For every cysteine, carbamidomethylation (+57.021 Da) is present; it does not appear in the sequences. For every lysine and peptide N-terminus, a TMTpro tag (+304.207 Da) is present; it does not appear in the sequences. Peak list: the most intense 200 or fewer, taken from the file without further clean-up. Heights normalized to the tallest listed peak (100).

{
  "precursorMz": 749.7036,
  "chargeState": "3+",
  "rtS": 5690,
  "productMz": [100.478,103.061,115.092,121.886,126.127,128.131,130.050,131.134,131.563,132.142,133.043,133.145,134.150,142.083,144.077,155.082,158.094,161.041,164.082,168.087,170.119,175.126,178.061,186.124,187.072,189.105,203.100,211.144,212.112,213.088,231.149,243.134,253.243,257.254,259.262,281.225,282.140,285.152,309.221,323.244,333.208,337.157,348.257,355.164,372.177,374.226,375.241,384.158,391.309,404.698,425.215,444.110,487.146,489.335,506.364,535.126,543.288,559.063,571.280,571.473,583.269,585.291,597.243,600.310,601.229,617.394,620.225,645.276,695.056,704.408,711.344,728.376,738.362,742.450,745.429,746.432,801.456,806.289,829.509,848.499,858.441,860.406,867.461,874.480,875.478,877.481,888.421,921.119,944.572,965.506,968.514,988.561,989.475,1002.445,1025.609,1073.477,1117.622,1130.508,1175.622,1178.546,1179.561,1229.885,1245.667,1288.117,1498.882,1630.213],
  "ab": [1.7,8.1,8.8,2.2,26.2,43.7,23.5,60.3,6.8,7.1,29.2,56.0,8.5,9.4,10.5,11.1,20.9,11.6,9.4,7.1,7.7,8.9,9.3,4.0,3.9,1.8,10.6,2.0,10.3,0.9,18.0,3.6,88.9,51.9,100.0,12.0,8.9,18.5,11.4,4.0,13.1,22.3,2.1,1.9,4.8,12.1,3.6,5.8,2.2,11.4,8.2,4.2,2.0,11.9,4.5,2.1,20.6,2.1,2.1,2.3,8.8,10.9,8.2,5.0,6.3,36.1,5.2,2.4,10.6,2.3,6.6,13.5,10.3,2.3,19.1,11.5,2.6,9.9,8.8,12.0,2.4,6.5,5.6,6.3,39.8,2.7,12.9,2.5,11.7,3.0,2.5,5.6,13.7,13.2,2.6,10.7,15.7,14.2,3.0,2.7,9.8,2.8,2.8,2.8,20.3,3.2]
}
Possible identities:
  ALQEELEGAGGCQGPEAAR: 0.99
Modifications: only the fixed ones; Monoisotopic mass: 2246.0922 Da; Mass error: -1.4 ppm; Matched intensity: 34%; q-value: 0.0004; Neutral mass: 2246.089 Da
Fragment matches: y5 543.288, y6 +G 600.310, y7 +Q 728.376, y10 +GGC 1002.445, y11 +A 1073.477, y12 +G 1130.508, b2 +AL 489.335, b3 +Q 617.394, b5 +EE 875.478, b6 +L 988.561, b9 +EGA 1245.667, y1-NH3 158.094, y7-NH3 711.344, b5-NH3 858.441, a1 348.257, internal GPEA 355.164, internal EEL 372.177, Imm-C(cam) 133.043, reporter 126.127, reporter 128.131, reporter 131.134, reporter 132.142, reporter 133.145, reporter 134.150

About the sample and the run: Sampled organism(s): Cricetulus griseus. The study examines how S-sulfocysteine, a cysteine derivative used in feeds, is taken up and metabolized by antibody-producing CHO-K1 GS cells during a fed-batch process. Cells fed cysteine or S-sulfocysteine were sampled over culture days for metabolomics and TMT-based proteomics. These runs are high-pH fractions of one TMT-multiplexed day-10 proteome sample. Sample details: run type: fraction series; strain: CHO-K1 GS; material: cells; extract: tryptic peptides, high pH reversed-phase fraction; fraction: fraction 1. The digest was prepared with trypsin. Instrument | timsTOF Pro.